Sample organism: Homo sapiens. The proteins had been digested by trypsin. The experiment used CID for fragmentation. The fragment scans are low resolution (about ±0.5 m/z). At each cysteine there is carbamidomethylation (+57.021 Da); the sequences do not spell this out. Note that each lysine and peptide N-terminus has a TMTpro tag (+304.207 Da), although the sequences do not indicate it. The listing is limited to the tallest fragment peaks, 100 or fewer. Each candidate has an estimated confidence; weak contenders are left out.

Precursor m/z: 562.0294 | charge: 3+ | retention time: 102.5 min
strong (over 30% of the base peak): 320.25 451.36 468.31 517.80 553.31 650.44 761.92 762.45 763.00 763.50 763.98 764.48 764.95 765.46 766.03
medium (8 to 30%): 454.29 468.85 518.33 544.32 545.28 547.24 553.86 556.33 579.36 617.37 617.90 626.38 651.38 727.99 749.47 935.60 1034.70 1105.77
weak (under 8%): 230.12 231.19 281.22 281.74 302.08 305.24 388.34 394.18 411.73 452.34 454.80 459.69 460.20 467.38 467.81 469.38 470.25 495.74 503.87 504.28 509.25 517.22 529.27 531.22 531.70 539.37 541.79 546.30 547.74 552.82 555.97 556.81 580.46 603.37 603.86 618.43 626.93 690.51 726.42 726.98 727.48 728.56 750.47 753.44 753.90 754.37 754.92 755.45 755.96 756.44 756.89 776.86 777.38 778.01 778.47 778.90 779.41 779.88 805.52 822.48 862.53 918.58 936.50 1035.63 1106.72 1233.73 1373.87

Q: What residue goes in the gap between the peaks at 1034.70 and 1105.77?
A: A residue mass of 71.04, that of alanine (A), matches the observed gap of 71.07.

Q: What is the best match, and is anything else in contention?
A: RLTFLVAQK
How sure: very high

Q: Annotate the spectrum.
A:
451.36 → y1
579.36 → y2
650.44 → y3
749.47 → y4
862.53 → y5
822.48 → b4
935.60 → b5
468.31 → b5^2+
1034.70 → b6
517.80 → b6^2+
1105.77 → b7
553.31 → b7^2+
1233.73 → b8
617.37 → b8^2+
544.32 → b7-18^2+
547.24 → y7-18^2+ or y7-17^2+
452.34 → y1 M+1
580.46 → y2 M+1
651.38 → y3 M+1
750.47 → y4 M+1
936.50 → b5 M+1
1035.63 → b6 M+1
1106.72 → b7 M+1

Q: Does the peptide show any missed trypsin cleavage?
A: Yes; the enzyme missed 1, after R1.

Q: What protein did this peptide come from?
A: Acetyl-CoA carboxylase 1 (ACACA, Q13085), residues 1326 to 1334.

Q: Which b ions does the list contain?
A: b4, b5, b6, b7 and b8.